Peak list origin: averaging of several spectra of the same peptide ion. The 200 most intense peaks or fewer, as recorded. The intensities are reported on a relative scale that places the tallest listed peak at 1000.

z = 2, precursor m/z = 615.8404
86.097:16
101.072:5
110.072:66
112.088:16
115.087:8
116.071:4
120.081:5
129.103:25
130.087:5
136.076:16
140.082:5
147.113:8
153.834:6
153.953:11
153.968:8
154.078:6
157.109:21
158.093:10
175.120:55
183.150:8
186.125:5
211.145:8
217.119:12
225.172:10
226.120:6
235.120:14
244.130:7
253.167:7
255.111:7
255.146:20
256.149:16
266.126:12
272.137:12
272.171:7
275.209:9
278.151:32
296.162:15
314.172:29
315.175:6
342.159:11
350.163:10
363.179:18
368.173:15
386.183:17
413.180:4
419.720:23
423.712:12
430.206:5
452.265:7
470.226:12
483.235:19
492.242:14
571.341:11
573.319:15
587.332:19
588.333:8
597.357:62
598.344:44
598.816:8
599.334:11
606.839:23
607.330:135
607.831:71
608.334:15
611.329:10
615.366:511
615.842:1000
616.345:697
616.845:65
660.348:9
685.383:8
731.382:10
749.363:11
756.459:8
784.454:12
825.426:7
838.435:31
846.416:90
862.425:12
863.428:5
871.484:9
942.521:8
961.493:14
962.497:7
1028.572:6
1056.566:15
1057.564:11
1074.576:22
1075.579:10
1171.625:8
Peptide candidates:
#1 RLVMAGGVSANR (high, 99%)
Modifications: none
Formula: C50H91N19O15S
Calculated mass: 1229.6663 Da
Cleavages seen: 10 of 11
Protein's organism: Escherichia coli
Ion assignments: y1 at 175.120, y7 at 660.348, y8 at 731.382, y9 at 862.425, y10 at 961.493, y11 at 1074.576, b5 at 571.341, b7 at 685.383, b8 at 784.454, b9 at 871.484, b10 at 942.521, b11 at 1056.566, y1-H2O at 157.109, y1-NH3 at 158.093, y2-NH3 at 272.137, y4-NH3 at 430.206, b2-NH3 at 253.167, a8 at 756.459, a11 at 1028.572, precursor-H2O++ at 606.839, precursor-NH3++ at 607.330, precursor++ at 615.842, GVS-H2O internal at 226.120, GVS internal at 244.130, imm L/I at 86.097, imm R-NH3 at 112.088, precursor-NH3++ 13C at 607.831, precursor-NH3++ 13C2 at 608.334, precursor++ 13C at 616.345, precursor++ 13C2 at 616.845, y9 13C at 863.428, y10 13C at 962.497, b11 13C at 1057.564, y11 13C at 1075.579

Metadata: Source organism: Escherichia coli. The spectra were recorded with HCD fragmentation.